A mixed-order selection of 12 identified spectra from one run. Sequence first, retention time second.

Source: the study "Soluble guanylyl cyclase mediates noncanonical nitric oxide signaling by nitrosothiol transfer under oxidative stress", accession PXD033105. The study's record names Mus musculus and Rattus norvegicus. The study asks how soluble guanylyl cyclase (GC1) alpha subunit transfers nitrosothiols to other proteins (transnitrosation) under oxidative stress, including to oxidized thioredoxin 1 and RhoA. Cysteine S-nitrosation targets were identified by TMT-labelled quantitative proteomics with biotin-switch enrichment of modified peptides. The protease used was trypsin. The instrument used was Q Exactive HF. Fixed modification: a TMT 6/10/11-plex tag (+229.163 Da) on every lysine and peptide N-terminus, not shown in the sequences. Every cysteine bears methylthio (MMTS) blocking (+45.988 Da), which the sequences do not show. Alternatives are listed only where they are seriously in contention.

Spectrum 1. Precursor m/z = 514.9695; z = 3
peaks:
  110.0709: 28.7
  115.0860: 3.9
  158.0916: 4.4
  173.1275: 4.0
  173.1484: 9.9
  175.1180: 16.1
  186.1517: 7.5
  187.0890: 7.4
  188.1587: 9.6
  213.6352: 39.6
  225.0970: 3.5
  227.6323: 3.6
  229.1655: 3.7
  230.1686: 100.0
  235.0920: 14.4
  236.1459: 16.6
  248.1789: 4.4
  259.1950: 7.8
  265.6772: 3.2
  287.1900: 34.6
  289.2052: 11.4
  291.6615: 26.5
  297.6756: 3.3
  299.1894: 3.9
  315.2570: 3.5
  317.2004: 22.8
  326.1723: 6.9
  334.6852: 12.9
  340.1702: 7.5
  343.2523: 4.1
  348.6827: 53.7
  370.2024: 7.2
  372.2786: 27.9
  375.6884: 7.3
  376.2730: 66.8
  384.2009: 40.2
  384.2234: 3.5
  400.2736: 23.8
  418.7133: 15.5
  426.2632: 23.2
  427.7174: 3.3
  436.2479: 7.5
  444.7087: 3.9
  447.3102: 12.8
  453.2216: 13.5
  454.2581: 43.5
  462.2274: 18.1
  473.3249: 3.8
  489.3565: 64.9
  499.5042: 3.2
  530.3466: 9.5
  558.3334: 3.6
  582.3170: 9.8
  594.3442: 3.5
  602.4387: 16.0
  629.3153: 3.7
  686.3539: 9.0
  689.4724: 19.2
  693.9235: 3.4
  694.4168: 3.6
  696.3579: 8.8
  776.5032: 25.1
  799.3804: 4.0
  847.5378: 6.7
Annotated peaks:
* 376.27 = y1
* 489.36 = y2
* 602.44 = y3
* 689.47 = y4
* 776.50 = y5
* 847.54 = y6
* 317.20 = b1
* 454.26 = b2
* 227.63 = b2 2+
* 582.32 = b3
* 291.66 = b3 2+
* 696.36 = b4
* 348.68 = b4 2+
* 384.20 = b5 2+
* 427.72 = b6 2+
* 436.25 = b2-H2O
* 340.17 = b4-NH3 2+
* 375.69 = b5-NH3 2+
* 418.71 = b6-H2O 2+
* 462.23 = b7-H2O 2+
* 289.21 = a1
* 426.26 = a2
* 110.07 = immonium H
* 230.17 = intact tag
Proposed sequence: SHQNASSIIK (confidence 99%)
RT (min): 65.1

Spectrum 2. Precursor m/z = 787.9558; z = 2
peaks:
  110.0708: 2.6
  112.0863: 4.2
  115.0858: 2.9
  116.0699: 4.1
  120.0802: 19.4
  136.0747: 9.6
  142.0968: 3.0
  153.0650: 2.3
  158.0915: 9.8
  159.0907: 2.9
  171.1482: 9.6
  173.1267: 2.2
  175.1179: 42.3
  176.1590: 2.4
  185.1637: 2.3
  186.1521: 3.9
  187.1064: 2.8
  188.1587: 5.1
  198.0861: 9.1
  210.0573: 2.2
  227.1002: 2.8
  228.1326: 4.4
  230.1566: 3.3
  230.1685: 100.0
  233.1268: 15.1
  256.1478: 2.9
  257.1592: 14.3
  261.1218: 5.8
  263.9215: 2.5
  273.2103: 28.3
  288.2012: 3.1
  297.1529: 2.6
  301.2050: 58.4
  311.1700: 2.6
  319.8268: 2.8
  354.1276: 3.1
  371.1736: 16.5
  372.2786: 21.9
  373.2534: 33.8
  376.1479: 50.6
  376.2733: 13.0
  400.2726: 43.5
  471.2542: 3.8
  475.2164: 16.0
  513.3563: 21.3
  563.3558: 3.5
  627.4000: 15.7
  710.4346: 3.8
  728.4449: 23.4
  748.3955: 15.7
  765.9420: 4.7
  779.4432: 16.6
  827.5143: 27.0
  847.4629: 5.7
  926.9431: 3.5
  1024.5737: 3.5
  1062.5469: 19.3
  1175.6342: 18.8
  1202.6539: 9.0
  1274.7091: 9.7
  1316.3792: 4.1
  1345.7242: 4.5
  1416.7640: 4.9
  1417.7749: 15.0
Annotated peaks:
* 175.12 = y1
* 373.25 = y3
* 748.40 = y6
* 847.46 = y7
* 1062.55 = y9
* 1175.63 = y10
* 1274.71 = y11
* 301.21 = b1
* 400.27 = b2
* 513.36 = b3
* 627.40 = b4
* 728.44 = b5
* 827.51 = b6
* 1202.65 = b9
* 158.09 = y1-NH3
* 257.16 = y2-NH3
* 471.25 = y4-NH3
* 710.43 = b5-H2O
* 273.21 = a1
* 372.28 = a2
* 779.44 = precursor-NH3 2+
* 228.13 = IN internal
* 233.13 = PY-CO internal
* 261.12 = PY internal
* 376.15 = PYD internal
* 475.22 = VPYD internal
* 112.09 = immonium R-NH3
* 136.07 = immonium Y
* 230.17 = intact tag
Proposed sequence: AVINTVPYDVVR (confidence 99%)
RT (min): 150.2

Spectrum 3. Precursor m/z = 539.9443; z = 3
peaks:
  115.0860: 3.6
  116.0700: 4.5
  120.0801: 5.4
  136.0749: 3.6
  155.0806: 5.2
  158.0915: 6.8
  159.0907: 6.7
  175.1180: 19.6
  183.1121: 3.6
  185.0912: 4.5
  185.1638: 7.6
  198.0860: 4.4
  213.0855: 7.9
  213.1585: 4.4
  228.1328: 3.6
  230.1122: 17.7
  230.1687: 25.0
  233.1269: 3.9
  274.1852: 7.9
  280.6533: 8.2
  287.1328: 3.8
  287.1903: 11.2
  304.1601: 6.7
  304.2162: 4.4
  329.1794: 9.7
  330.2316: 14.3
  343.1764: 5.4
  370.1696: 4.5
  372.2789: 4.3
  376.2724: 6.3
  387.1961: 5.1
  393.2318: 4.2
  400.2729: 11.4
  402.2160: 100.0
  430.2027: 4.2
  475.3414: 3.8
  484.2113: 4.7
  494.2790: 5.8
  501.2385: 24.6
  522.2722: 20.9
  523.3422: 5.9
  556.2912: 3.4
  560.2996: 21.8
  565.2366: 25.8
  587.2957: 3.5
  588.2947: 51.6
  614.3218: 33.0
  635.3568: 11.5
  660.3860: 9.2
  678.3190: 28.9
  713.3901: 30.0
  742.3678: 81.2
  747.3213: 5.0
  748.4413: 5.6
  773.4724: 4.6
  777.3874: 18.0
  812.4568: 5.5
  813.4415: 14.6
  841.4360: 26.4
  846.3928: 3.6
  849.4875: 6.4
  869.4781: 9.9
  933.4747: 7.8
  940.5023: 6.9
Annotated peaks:
* 175.12 = y1
* 304.16 = y2
* 565.24 = y4
* 678.32 = y5
* 777.39 = y6
* 933.47 = y8
* 287.19 = b1
* 402.22 = b2
* 588.29 = b3
* 742.37 = b5
* 841.44 = b6
* 940.50 = b7
* 158.09 = y1-NH3
* 287.13 = y2-NH3
* 387.20 = y3-CH4SO
* 501.24 = y4-CH4SO
* 614.32 = y5-CH4SO
* 713.39 = y6-CH4SO
* 812.46 = y7-CH4SO
* 869.48 = y8-CH4SO
* 560.30 = a3
* 813.44 = a6
* 155.08 = PG internal
* 185.16 = VL-CO internal
* 213.16 = VL internal
* 228.13 = LN internal
* 159.09 = immonium W
* 230.17 = intact tag
Proposed sequence: GDWPGVVLNM(ox)ER (confidence 99%)
RT (min): 155.2

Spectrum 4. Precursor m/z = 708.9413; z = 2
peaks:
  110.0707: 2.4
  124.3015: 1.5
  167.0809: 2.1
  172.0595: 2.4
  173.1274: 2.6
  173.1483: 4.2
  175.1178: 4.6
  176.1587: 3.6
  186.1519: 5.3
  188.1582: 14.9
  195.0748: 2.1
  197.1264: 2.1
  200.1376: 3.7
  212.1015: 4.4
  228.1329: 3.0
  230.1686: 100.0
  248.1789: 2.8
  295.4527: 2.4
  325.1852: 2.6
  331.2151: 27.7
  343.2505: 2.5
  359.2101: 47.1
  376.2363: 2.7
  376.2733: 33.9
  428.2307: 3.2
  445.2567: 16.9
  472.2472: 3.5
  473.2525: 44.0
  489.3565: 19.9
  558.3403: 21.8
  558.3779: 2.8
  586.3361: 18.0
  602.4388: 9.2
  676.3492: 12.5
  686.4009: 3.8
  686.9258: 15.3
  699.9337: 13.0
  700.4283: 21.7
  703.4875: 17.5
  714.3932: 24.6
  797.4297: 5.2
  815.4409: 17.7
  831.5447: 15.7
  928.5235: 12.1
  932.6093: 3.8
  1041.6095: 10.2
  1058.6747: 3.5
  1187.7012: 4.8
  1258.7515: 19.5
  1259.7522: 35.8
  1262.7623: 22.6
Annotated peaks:
* 376.27 = y1
* 489.36 = y2
* 602.44 = y3
* 703.49 = y4
* 831.54 = y5
* 1058.67 = y7
* 359.21 = b1
* 473.25 = b2
* 586.34 = b3
* 714.39 = b4
* 815.44 = b5
* 928.52 = b6
* 1041.61 = b7
* 797.43 = b5-H2O
* 331.22 = a1
* 445.26 = a2
* 558.34 = a3
* 686.40 = a4
* 699.93 = precursor-H2O 2+
* 700.43 = precursor-NH3 2+
* 200.14 = NI-CO internal
* 228.13 = NI internal
* 230.17 = intact tag
Proposed sequence: ENIQTLLK (confidence 99%)
RT (min): 145.5

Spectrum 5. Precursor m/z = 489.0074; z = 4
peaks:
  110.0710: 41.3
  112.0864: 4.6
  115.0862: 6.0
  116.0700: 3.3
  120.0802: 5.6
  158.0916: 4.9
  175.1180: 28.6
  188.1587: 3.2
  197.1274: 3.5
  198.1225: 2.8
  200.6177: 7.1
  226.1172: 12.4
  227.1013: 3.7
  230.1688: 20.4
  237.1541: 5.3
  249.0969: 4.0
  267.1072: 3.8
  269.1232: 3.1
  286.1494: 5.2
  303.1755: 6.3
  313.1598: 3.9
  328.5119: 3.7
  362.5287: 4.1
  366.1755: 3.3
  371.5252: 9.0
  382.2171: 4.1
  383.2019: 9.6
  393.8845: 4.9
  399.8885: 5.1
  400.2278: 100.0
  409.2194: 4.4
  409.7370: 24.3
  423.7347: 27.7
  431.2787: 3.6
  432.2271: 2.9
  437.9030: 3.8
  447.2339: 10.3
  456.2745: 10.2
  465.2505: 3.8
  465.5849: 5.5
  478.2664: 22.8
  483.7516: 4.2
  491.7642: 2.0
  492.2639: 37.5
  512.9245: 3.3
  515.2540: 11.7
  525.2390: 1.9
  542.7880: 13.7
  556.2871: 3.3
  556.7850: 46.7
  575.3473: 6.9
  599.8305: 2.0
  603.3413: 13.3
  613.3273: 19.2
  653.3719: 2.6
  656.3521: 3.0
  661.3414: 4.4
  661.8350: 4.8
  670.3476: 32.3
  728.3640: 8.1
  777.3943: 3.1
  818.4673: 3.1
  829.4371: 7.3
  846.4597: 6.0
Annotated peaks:
* 175.12 = y1
* 303.18 = y2
* 400.23 = y3
* 200.62 = y3 2+
* 515.25 = y4
* 728.36 = y6
* 237.15 = b2 2+
* 846.46 = b5
* 423.73 = b5 2+
* 492.26 = b6 2+
* 328.51 = b6 3+
* 556.79 = b7 2+
* 371.53 = b7 3+
* 613.33 = b8 2+
* 409.22 = b8 3+
* 670.35 = b9 2+
* 447.23 = b9 3+
* 777.39 = b11 2+
* 158.09 = y1-NH3
* 286.15 = y2-NH3
* 382.22 = y3-H2O
* 383.20 = y3-NH3
* 456.27 = b2-NH3
* 603.34 = b3-NH3
* 829.44 = b5-NH3
* 483.75 = b6-NH3 2+
* 661.34 = b9-H2O 2+
* 661.84 = b9-NH3 2+
* 818.47 = a5
* 198.12 = PQ-CO internal
* 226.12 = PQ internal
* 227.10 = PE internal
* 249.10 = EH-H2O internal
* 267.11 = EH internal
* 110.07 = immonium H
* 112.09 = immonium R-NH3
* 120.08 = immonium F
* 230.17 = intact tag
Proposed sequence: SRFPEHELNVDPQR (confidence 99%)
RT (min): 83.0

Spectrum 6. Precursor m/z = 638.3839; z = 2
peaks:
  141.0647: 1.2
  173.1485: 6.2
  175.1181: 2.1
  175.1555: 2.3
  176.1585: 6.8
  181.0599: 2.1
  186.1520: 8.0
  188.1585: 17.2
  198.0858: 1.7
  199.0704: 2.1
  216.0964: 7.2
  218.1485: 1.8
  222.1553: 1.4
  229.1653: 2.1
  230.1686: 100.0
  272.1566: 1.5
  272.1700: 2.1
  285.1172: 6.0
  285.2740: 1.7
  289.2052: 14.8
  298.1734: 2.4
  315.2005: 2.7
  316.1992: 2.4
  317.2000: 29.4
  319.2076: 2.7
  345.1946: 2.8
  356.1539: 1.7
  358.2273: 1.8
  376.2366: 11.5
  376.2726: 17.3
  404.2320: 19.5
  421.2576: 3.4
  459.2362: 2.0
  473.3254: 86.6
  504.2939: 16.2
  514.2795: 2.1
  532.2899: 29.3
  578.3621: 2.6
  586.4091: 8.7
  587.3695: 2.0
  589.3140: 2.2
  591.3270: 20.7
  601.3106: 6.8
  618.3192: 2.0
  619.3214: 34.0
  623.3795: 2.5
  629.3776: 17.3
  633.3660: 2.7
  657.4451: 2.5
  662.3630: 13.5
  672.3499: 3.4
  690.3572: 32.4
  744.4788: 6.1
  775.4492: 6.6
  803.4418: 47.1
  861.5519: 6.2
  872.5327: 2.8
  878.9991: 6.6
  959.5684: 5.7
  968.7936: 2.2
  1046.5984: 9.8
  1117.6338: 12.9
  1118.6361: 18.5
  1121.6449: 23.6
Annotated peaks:
* 376.27 = y1
* 473.33 = y2
* 586.41 = y3
* 657.45 = y4
* 744.48 = y5
* 872.53 = y6
* 959.57 = y7
* 317.20 = b1
* 404.23 = b2
* 532.29 = b3
* 619.32 = b4
* 690.36 = b5
* 803.44 = b6
* 514.28 = b3-H2O
* 601.31 = b4-H2O
* 672.35 = b5-H2O
* 289.21 = a1
* 376.24 = a2
* 504.29 = a3
* 591.33 = a4
* 662.36 = a5
* 775.45 = a6
* 629.38 = precursor-H2O 2+
* 198.09 = SQ-H2O internal
* 216.10 = SQ internal
* 272.16 = SAL internal
* 230.17 = intact tag
Proposed sequence: SSQSALPK (confidence 99%)
RT (min): 76.9

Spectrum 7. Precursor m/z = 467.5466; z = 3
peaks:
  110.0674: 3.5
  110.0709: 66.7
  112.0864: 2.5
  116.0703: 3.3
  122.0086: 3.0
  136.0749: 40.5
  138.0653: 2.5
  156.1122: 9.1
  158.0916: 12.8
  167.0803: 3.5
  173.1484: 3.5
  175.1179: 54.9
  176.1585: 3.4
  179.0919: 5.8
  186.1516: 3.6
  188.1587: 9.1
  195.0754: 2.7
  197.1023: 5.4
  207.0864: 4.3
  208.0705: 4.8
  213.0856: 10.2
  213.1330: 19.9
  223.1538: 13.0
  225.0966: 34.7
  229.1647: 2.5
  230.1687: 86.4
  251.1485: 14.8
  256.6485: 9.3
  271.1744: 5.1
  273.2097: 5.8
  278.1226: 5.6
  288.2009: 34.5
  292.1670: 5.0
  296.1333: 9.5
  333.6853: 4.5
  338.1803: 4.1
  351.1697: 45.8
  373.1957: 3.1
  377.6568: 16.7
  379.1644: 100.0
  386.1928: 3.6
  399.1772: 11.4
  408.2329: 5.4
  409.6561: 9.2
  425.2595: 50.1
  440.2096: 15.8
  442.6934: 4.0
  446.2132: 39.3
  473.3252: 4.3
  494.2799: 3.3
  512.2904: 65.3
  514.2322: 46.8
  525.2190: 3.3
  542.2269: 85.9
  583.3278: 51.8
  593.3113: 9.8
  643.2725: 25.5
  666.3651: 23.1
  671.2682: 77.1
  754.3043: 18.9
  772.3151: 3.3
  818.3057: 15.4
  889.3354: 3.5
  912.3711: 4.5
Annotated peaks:
* 175.12 = y1
* 288.20 = y2
* 425.26 = y3
* 213.13 = y3 2+
* 512.29 = y4
* 256.65 = y4 2+
* 583.33 = y5
* 292.17 = y5 2+
* 379.16 = b1
* 542.23 = b2
* 671.27 = b3
* 818.31 = b4
* 889.34 = b5
* 158.09 = y1-NH3
* 271.17 = y2-NH3
* 408.23 = y3-NH3
* 494.28 = y4-H2O
* 666.37 = y6-CH4SO
* 754.30 = b4-CH4SO
* 912.37 = b6-CH4SO
* 351.17 = a1
* 514.23 = a2
* 643.27 = a3
* 446.21 = precursor-CH4SO 3+
* 197.10 = SH-CO internal
* 207.09 = SH-H2O internal
* 223.15 = HL-CO internal
* 225.10 = SH internal
* 251.15 = HL internal
* 278.12 = ASH-H2O internal
* 296.13 = ASH internal
* 338.18 = SHL internal
* 110.07 = immonium H
* 112.09 = immonium R-NH3
* 136.07 = immonium Y
* 230.17 = intact tag
Proposed sequence: CYEM(ox)ASHLR (confidence 99%)
RT (min): 81.3

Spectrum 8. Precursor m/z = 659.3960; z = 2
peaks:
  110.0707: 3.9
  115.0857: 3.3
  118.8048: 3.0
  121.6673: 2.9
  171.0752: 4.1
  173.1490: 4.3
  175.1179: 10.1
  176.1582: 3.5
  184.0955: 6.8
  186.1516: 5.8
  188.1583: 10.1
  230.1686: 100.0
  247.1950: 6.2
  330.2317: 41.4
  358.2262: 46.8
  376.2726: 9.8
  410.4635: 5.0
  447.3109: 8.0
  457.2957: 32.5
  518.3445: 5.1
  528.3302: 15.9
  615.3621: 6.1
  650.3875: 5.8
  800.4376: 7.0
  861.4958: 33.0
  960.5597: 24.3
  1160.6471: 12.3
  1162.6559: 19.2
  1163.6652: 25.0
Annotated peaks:
* 376.27 = y1
* 447.31 = y2
* 518.34 = y3
* 861.50 = y7
* 960.56 = y8
* 358.23 = b1
* 457.30 = b2
* 528.33 = b3
* 615.36 = b4
* 800.44 = b6
* 330.23 = a1
* 650.39 = precursor-H2O 2+
* 230.17 = intact tag
Proposed sequence: QVASGQAAK (confidence 99%)
RT (min): 57.5

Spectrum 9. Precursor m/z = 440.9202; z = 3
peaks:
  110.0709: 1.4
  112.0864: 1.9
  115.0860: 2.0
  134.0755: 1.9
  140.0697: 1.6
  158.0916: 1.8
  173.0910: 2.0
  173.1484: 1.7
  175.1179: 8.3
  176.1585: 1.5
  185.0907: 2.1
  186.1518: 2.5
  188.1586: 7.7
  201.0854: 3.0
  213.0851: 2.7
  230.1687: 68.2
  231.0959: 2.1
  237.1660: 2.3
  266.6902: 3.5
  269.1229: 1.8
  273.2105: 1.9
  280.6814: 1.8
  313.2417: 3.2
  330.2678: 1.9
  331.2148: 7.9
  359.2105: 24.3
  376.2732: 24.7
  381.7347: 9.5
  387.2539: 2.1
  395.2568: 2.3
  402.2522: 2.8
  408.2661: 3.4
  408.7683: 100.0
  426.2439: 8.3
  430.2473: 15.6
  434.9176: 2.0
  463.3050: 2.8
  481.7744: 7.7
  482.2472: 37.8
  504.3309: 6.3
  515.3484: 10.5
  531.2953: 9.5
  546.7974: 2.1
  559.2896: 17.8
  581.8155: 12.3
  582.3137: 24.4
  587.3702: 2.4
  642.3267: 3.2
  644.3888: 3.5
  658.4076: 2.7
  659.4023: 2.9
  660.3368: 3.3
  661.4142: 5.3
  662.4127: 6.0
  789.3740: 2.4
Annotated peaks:
* 376.27 = y1
* 266.69 = y2 2+
* 661.41 = y3
* 331.21 = y3 2+
* 381.73 = y4 2+
* 481.77 = y6 2+
* 359.21 = b1
* 430.25 = b2
* 559.29 = b3
* 660.34 = b4
* 789.37 = b5
* 515.35 = y2-NH3
* 644.39 = y3-NH3
* 642.33 = b4-H2O
* 402.25 = a2
* 531.30 = a3
* 434.92 = precursor-H2O 3+
* 112.09 = immonium R-NH3
* 230.17 = intact tag
Proposed sequence: EAETERK (confidence 99%)
RT (min): 36.2

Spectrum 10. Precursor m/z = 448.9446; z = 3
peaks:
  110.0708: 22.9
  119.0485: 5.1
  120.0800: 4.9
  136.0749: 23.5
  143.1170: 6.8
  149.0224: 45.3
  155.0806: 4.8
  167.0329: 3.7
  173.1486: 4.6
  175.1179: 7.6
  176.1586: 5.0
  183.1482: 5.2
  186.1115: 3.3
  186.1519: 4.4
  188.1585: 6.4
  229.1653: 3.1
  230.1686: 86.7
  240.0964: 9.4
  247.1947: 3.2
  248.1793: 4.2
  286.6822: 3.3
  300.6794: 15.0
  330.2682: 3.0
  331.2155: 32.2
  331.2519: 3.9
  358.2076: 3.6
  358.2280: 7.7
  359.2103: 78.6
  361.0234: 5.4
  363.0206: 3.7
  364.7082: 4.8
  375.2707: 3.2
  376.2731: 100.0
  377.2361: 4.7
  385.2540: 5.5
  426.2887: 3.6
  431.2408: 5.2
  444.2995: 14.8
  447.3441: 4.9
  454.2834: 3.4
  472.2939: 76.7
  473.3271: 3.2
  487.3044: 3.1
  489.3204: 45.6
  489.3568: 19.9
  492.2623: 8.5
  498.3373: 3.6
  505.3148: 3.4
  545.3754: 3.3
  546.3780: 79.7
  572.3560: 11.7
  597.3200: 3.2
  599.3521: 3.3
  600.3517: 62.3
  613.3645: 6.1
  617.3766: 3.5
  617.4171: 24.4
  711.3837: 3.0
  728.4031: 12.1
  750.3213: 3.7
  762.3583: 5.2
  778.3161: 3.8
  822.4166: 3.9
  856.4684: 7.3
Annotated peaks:
* 376.27 = y1
* 489.36 = y2
* 546.38 = y3
* 617.42 = y4
* 359.21 = b1
* 472.29 = b2
* 600.35 = b3
* 728.40 = b4
* 856.47 = b6
* 454.28 = b2-H2O
* 711.38 = b4-NH3
* 331.22 = a1
* 444.30 = a2
* 572.36 = a3
* 230.17 = intact tag
Proposed sequence: ELQQAGLK (confidence 99%)
RT (min): 103.7

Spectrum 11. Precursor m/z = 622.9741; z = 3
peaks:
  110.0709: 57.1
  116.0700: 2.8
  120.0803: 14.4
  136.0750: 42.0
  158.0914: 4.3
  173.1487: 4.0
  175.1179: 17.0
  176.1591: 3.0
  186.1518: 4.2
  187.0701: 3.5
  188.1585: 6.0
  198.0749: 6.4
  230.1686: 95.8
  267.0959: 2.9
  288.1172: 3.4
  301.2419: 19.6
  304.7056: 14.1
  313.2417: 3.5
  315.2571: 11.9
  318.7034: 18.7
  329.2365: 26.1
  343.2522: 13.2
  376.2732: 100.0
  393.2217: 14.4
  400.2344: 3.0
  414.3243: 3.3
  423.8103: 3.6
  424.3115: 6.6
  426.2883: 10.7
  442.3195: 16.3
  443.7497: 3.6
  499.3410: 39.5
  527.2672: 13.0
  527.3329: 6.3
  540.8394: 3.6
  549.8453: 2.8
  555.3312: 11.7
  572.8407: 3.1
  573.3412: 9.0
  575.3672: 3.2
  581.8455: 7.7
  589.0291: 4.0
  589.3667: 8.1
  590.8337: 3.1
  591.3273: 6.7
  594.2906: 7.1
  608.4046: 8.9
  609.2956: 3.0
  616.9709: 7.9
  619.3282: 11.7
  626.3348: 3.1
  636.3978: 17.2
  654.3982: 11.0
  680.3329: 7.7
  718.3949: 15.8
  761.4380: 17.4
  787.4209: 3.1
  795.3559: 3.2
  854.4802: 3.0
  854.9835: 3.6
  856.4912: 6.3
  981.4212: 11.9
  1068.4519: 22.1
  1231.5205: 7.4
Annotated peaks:
* 175.12 = y1
* 393.22 = y3
* 609.30 = y5
* 680.33 = y6
* 795.36 = y7
* 981.42 = y9
* 1068.45 = y10
* 1231.52 = y11
* 329.24 = b1
* 442.32 = b2
* 499.34 = b3
* 636.40 = b4
* 318.70 = b4 2+
* 400.23 = b5 2+
* 443.75 = b6 2+
* 594.29 = b9 2+
* 158.09 = y1-NH3
* 424.31 = b2-H2O
* 301.24 = a1
* 414.32 = a2
* 608.40 = a4
* 616.97 = precursor-H2O 3+
* 187.07 = GE internal
* 288.12 = DAT internal
* 110.07 = immonium H
* 120.08 = immonium F
* 136.08 = immonium Y
* 230.17 = intact tag
Proposed sequence: VIGHYSGEDATDAFR (confidence 99%)
RT (min): 119.3

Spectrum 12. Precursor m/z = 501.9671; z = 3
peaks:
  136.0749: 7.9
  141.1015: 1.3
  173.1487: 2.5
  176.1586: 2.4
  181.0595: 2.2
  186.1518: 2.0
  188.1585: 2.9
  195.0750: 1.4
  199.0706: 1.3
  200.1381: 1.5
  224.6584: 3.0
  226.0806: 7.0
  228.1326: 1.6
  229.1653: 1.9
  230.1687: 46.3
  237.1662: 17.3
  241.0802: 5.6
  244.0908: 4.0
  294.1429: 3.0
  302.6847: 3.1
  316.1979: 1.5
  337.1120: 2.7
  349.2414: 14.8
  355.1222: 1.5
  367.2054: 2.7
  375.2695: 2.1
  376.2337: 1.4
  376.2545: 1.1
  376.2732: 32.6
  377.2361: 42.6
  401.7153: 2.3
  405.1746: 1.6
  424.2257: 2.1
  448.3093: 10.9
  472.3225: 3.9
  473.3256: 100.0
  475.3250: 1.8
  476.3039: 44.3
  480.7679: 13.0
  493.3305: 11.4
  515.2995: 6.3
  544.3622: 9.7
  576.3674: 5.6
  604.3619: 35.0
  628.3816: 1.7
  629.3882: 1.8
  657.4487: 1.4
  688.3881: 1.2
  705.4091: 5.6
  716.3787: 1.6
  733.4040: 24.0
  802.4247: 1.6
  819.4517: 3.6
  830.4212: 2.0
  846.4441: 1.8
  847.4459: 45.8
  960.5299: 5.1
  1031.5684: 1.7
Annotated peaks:
* 376.27 = y1
* 473.33 = y2
* 237.17 = y2 2+
* 544.36 = y3
* 657.45 = y4
* 377.24 = b1
* 476.30 = b2
* 604.36 = b3
* 733.40 = b4
* 847.45 = b5
* 960.53 = b6
* 1031.57 = b7
* 716.38 = b4-NH3
* 830.42 = b5-NH3
* 349.24 = a1
* 448.31 = a2
* 576.37 = a3
* 705.41 = a4
* 819.45 = a5
* 200.14 = VQ-CO internal
* 226.08 = EN-H2O internal
* 228.13 = VQ internal
* 244.09 = EN internal
* 230.17 = intact tag
Proposed sequence: FVQENLAPK (confidence 99%)
RT (min): 131.7